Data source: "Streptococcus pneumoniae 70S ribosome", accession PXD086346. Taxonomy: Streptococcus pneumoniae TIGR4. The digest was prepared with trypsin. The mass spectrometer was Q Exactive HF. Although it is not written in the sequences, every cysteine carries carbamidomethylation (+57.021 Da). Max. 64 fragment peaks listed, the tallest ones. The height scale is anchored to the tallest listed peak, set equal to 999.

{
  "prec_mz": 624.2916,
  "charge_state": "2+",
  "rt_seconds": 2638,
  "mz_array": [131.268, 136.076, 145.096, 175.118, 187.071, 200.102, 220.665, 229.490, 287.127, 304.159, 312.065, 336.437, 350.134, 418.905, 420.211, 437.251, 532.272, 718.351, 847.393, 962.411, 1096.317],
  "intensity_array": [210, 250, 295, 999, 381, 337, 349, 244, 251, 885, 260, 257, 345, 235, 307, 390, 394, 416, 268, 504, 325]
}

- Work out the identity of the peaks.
  175.118 is y1; 304.159 is y2; 532.272 is y4; 847.393 is y7; 962.411 is y8; 145.096 is a2; 187.071 is internal AD

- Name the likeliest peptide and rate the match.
  ATLDEADIDER - very strong